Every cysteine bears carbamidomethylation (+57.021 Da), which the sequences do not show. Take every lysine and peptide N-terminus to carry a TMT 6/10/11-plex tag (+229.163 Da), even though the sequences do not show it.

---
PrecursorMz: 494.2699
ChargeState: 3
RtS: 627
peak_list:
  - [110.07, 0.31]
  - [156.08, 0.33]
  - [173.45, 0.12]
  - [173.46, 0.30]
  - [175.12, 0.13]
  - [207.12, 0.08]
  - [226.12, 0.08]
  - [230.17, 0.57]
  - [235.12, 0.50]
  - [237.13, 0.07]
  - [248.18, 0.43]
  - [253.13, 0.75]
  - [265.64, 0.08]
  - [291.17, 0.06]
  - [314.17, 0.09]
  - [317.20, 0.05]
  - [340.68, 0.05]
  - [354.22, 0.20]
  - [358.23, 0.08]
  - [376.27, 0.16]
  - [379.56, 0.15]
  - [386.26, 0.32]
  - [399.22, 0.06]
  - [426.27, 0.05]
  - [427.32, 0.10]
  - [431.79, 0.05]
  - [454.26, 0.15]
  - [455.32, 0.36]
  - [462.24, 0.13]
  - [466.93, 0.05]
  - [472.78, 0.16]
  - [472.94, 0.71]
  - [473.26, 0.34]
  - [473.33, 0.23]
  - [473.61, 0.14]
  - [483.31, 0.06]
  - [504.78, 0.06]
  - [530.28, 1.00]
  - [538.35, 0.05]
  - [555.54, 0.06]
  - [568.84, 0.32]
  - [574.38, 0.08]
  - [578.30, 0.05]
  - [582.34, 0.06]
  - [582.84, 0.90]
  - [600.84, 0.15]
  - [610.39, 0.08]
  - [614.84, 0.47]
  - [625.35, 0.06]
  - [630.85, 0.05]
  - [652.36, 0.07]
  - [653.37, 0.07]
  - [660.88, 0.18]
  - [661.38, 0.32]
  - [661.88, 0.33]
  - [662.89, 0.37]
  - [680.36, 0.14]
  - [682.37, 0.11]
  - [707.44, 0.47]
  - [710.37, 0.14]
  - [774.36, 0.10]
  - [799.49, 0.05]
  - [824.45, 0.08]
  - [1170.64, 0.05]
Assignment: QDGPM[Oxidation]PKPH [0.98]
Modifications: oxidation on M5; Formula: C59[13C]8H107N15[15N]2O18S; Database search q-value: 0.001; Protein: Vesicle-associated membrane protein-associated protein A (VAPA, Q9P0L0); Stretches of unproven order: P4-M5
Peak labels:
m/z 110.07: immonium H
m/z 156.08: y1+
m/z 230.17: whole tag
m/z 235.12: y2-H2O+
m/z 253.13: y2+
m/z 354.22: y4++
m/z 358.23: b1+
m/z 472.78: y7-CH4SO++
m/z 472.94: precursor-CH4SO+++
m/z 473.26: b2+
m/z 504.78: y7++
m/z 530.28: b3+
m/z 610.39: y3+
m/z 614.84: b7++
m/z 707.44: y4+
m/z 710.37: b5-CH4SO+
m/z 774.36: b5+

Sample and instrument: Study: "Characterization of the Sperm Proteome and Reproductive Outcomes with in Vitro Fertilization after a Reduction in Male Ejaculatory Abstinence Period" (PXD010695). Species of origin: Homo sapiens. The protein sample was treated with trypsin for digestion. Acquired on Orbitrap Fusion with HCD.